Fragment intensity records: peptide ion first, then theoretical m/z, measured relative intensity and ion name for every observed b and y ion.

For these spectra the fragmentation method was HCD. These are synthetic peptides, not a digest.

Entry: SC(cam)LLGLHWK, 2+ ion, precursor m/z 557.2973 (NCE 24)
- 147.113/8 (y1)
- 248.070/81 (b2)
- 333.192/30 (y2)
- 361.154/66 (b3)
- 433.766/4 (y7^2)
- 470.251/18 (y3)
- 474.238/16 (b4)
- 513.781/14 (y8^2)
- 531.260/4 (b5)
- 583.335/9 (y4)
- 640.357/83 (y5)
- 644.344/7 (b6)
- 753.441/81 (y6)
- 781.403/23 (b7)
- 866.525/100 (y7)
- 967.482/12 (b8)

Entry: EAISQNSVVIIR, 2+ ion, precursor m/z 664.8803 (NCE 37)
- 175.119/29 (y1)
- 201.087/49 (b2)
- 288.203/14 (y2)
- 314.171/5 (b3)
- 401.287/22 (y3)
- 464.782/1 (y8^2)
- 500.355/31 (y4)
- 529.262/1 (b5)
- 599.424/16 (y5)
- 686.456/33 (y6)
- 800.499/63 (y7)
- 928.557/31 (y8)
- 1015.589/100 (y9)
- 1128.674/10 (y10)
- 1199.711/1 (y11)

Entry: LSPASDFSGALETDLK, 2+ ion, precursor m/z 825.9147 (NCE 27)
- 147.113/2 (y1)
- 201.123/3 (b2)
- 260.197/5 (y2)
- 298.176/1 (b3)
- 369.213/2 (b4)
- 375.224/1 (y3)
- 456.245/1 (b5)
- 476.271/4 (y4)
- 540.782/1 (y10^2)
- 571.272/1 (b6)
- 605.314/2 (y5)
- 641.812/1 (y12^2)
- 677.330/1 (y13^2)
- 718.398/3 (y6)
- 725.857/100 (y14^2)
- 769.373/7 (y15^2)
- 789.435/2 (y7)
- 805.373/1 (b8)
- 846.457/7 (y8)
- 862.394/1 (b9)
- 933.489/10 (y9)
- 1046.515/1 (b11)
- 1080.557/6 (y10)
- 1175.558/1 (b12)
- 1195.584/5 (y11)
- 1276.606/1 (b13)
- 1282.616/10 (y12)
- 1353.653/3 (y13)
- 1391.633/1 (b14)
- 1450.706/3 (y14)
- 1537.738/1 (y15)

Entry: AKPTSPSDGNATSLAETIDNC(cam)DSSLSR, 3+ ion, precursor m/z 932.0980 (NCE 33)
- 175.119/35 (y1)
- 200.139/23 (b2)
- 262.151/22 (y2)
- 297.192/2 (b3)
- 375.235/8 (y3)
- 462.267/17 (y4)
- 478.228/4 (b10^2)
- 485.272/8 (b5)
- 513.746/3 (b11^2)
- 527.217/6 (y9^2)
- 549.299/74 (y5)
- 564.270/3 (b12^2)
- 607.786/3 (b13^2)
- 664.326/31 (y6)
- 664.328/31 (b14^2)
- 784.384/7 (b8)
- 824.357/27 (y7)
- 841.405/2 (b9)
- 938.400/65 (y8)
- 955.448/9 (b10)
- 1026.485/9 (b11)
- 1053.427/100 (y9)
- 1127.533/6 (b12)
- 1166.511/31 (y10)
- 1214.565/9 (b13)
- 1249.551/3 (y24^2)
- 1267.558/35 (y11)
- 1327.649/5 (b14)
- 1396.601/20 (y12)
- 1467.638/16 (y13)

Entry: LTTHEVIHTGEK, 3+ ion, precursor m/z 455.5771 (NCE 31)
- 147.113/93 (y1)
- 167.092/6 (y3^2)
- 215.139/27 (b2)
- 286.145/18 (y5^2)
- 333.177/8 (y3)
- 392.222/7 (y7^2)
- 434.225/56 (y4)
- 525.272/100 (y9^2)
- 571.283/41 (y5)
- 575.796/65 (y10^2)
- 582.288/13 (b5)
- 626.320/82 (y11^2)
- 681.357/28 (b6)
- 684.367/24 (y6)
- 783.436/22 (y7)
- 912.479/31 (y8)

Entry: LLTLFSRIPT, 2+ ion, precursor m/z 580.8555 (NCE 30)
- 120.066/1 (y1)
- 217.118/65 (y2)
- 227.175/49 (b2)
- 328.223/30 (b3)
- 330.202/2 (y3)
- 360.706/2 (y6^2)
- 416.258/4 (b7^2)
- 417.248/2 (y7^2)
- 441.307/2 (b4)
- 467.771/1 (y8^2)
- 486.303/5 (y4)
- 524.313/1 (y9^2)
- 573.336/36 (y5)
- 720.404/100 (y6)
- 831.509/18 (b7)
- 833.488/35 (y7)
- 934.536/83 (y8)
- 944.593/23 (b8)
- 1047.620/5 (y9)

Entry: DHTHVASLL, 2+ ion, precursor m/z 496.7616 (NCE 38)
- 132.102/33 (y1)
- 245.186/14 (y2)
- 246.104/13 (b4^2)
- 253.093/33 (b2)
- 295.638/38 (b5^2)
- 331.156/31 (b6^2)
- 332.218/1 (y3)
- 354.141/26 (b3)
- 374.672/18 (b7^2)
- 431.214/1 (b8^2)
- 491.200/100 (b4)
- 590.268/34 (b5)
- 661.305/15 (b6)
- 740.430/1 (y7)
- 748.337/9 (b7)
- 861.421/1 (b8)

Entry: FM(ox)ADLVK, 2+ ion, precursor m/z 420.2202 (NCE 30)
- 147.113/82 (y1)
- 246.181/23 (y2)
- 295.111/24 (b2)
- 346.686/5 (y6^2)
- 359.265/21 (y3)
- 366.148/6 (b3)
- 474.292/15 (y4)
- 481.175/21 (b4)
- 545.329/100 (y5)
- 594.259/9 (b5)
- 692.365/58 (y6)

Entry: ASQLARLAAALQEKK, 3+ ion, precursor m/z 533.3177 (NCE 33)
- 147.113/18 (y1)
- 159.076/32 (b2)
- 266.658/1 (y4^2)
- 275.208/32 (y2)
- 287.135/12 (b3)
- 314.182/17 (b6^2)
- 323.200/9 (y5^2)
- 358.719/10 (y6^2)
- 370.724/7 (b7^2)
- 394.237/9 (y7^2)
- 400.219/4 (b4)
- 404.250/11 (y3)
- 406.243/9 (b8^2)
- 429.756/2 (y8^2)
- 441.761/7 (b9^2)
- 471.256/1 (b5)
- 477.280/2 (b10^2)
- 486.298/1 (y9^2)
- 532.309/16 (y4)
- 564.348/7 (y10^2)
- 599.867/61 (y11^2)
- 627.357/10 (b6)
- 645.393/18 (y5)
- 656.409/100 (y12^2)
- 662.373/1 (b13^2)
- 716.430/17 (y6)
- 720.438/67 (y13^2)
- 726.420/1 (b14^2)
- 740.441/7 (b7)
- 763.954/35 (y14^2)
- 787.467/20 (y7)
- 811.478/8 (b8)
- 858.504/5 (y8)
- 882.516/8 (b9)
- 953.553/7 (b10)
- 971.588/2 (y9)
- 1066.637/2 (b11)
- 1323.738/1 (b13)

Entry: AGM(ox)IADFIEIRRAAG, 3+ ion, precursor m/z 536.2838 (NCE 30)
- 129.066/3 (b2)
- 147.076/1 (y2)
- 276.101/23 (b3)
- 322.204/7 (y6^2)
- 374.215/1 (y4)
- 386.725/2 (y7^2)
- 389.185/2 (b4)
- 443.267/2 (y8^2)
- 460.222/1 (b5)
- 516.801/26 (y9^2)
- 574.315/23 (y10^2)
- 609.833/100 (y11^2)
- 643.400/1 (y6)
- 666.375/90 (y12^2)
- 730.888/1 (b13^2)
- 739.893/7 (y13^2)
- 768.404/8 (y14^2)
- 772.442/1 (y7)

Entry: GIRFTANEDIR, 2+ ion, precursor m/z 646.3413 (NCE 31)
- 175.119/10 (y1)
- 288.203/100 (y2)
- 327.214/4 (b3)
- 561.289/1 (y9^2)
- 575.330/2 (b5)
- 717.353/1 (y6)
- 818.400/4 (y7)
- 889.453/3 (b8)
- 965.469/7 (y8)
- 1004.480/79 (b9)
- 1117.564/2 (b10)

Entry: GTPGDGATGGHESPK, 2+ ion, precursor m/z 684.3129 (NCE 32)
- 147.113/1 (y1)
- 159.076/4 (b2)
- 244.166/5 (y2)
- 331.198/5 (y3)
- 556.752/2 (y12^2)
- 605.278/100 (y13^2)
- 711.342/5 (y7)
- 812.390/9 (y8)
- 883.427/2 (y9)
- 940.448/7 (y10)
- 1055.475/5 (y11)
- 1112.497/6 (y12)
- 1209.549/6 (y13)

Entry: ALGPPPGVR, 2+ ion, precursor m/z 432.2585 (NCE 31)
- 175.119/4 (y1)
- 185.128/28 (b2)
- 214.634/2 (y4^2)
- 242.150/6 (b3)
- 263.161/20 (y5^2)
- 311.687/41 (y6^2)
- 331.209/1 (y3)
- 339.203/1 (b4)
- 340.198/4 (y7^2)
- 428.262/31 (y4)
- 525.314/92 (y5)
- 622.367/26 (y6)
- 679.389/100 (y7)
- 792.473/1 (y8)